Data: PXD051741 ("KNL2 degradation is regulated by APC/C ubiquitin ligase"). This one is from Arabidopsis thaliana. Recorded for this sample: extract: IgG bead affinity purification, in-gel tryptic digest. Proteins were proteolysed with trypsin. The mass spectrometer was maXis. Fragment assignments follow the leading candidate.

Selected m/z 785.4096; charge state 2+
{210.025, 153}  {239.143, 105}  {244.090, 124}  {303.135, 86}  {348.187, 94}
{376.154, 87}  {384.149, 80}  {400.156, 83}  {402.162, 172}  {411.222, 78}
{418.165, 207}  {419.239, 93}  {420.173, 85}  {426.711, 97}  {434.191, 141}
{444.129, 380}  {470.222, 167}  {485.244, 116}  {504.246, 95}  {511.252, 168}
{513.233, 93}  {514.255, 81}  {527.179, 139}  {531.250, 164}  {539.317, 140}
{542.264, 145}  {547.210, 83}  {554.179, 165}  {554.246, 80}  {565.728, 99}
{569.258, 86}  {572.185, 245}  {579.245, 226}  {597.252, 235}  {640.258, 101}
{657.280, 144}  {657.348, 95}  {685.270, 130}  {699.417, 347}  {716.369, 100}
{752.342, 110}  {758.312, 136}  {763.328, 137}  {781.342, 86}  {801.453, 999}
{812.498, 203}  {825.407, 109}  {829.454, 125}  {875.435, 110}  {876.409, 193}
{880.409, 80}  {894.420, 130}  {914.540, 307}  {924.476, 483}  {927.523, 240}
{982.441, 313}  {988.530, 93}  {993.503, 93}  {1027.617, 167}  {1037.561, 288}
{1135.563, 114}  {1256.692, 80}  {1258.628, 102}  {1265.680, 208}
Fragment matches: 699.417 y6, 812.498 y7 +L, 927.523 y8 +D, 1258.628 y11 +DSE, 514.255 b5, 758.312 b7 +ED
ID: [+42.0106]-GIVDSEDLPLNISR (0.40)
Neutral mass: 1568.805 Da